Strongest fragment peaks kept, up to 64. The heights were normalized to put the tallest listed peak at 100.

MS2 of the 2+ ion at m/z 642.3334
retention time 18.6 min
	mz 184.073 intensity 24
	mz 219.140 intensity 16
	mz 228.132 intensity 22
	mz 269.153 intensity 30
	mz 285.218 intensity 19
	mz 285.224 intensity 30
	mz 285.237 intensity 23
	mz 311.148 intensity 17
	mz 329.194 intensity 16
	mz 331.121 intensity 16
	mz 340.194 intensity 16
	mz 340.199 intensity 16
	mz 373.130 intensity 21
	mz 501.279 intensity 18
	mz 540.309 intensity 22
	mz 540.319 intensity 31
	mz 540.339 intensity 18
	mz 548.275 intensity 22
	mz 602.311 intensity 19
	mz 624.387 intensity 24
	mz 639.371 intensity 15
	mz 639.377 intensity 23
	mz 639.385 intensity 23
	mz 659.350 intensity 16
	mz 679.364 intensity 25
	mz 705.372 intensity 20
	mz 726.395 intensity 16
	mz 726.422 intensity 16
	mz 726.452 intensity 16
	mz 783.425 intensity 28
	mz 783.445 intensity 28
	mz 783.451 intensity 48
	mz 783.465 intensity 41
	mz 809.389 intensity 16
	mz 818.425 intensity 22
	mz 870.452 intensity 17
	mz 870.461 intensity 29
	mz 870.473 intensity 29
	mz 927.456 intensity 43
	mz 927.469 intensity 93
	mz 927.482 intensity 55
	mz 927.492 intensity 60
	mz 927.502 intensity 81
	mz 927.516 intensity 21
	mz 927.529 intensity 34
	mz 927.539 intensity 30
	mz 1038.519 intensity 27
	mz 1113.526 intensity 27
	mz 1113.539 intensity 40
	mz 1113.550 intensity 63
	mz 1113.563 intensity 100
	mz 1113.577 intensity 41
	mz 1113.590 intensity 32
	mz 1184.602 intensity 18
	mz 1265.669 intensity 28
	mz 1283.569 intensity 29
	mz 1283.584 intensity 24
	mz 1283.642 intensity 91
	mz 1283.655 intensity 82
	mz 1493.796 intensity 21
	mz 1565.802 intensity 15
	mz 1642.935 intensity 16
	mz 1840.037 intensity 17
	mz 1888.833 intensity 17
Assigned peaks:
| m/z | ion |
|---|---|
| 1113.550 | y12 |
| 927.492 | y10 |
| 540.319 | y5 |
| 870.473 | y9 |
| 783.445 | y8 |
| 1038.519 | y11-H2O |
| 639.385 | y6 |
| 548.275 | y12-H2O(2+) |
| 228.132 | b3 |
| 1184.602 | y13 |
| 340.199 | y3 |
| 726.422 | y7 |
Best hit: VAGEGSGSVSLALH
Confidence: secure
Modifications: none
Calculated mass: 1282.6517 Da
Error: +0.4 ppm
Share of listed intensity explained: 18%
Cleavages seen: 10 of 13
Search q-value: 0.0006
Precursor neutral mass: 1282.652 Da

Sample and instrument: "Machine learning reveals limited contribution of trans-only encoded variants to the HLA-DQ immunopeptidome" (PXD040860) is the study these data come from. The material is from Homo sapiens. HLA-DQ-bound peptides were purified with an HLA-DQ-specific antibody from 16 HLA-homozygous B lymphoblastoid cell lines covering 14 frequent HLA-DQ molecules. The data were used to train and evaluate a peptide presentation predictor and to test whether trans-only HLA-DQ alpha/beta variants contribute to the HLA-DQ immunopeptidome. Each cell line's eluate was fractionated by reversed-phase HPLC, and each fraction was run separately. Note that the peptides were measured with no protease digestion. Instrument used: TripleTOF 5600.